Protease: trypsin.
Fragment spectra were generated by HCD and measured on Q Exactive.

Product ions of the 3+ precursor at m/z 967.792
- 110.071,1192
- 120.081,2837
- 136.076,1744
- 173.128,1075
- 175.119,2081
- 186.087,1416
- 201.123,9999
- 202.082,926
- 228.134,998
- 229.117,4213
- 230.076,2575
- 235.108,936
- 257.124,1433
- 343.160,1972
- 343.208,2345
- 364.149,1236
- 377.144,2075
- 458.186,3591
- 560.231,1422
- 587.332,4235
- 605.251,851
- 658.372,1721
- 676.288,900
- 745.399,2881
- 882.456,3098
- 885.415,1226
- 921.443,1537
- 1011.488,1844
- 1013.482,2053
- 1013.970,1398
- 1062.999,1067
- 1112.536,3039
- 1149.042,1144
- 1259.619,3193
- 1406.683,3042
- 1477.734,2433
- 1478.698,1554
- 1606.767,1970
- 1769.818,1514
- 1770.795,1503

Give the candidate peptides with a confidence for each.
DLNDFATVNAAYEAFFTEHSAPFPAR, probability 0.99

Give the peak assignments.
110.07 (imm(H)), 120.08 (imm(F)), 136.08 (imm(Y)), 175.12 (y1), 186.09 (internal-NA), 201.12 (a2), 202.08 (internal-ND-CO), 228.13 (internal-LN), 229.12 (b2), 230.08 (internal-ND), 235.11 (internal-AY), 257.12 (internal-NAA), 343.16 (b3), 343.21 (y3), 364.15 (internal-AYE), 377.14 (internal-NDF), 458.19 (b4), 587.33 (y5), 605.25 (b5), 658.37 (y6), 676.29 (b6), 745.40 (y7), 882.46 (y8), 885.42 (y15++), 1011.49 (y9), 1013.48 (y18++), 1063.00 (y19++), 1112.54 (y10), 1149.04 (y21++), 1259.62 (y11), 1406.68 (y12), 1477.73 (y13), 1606.77 (y14), 1769.82 (y15)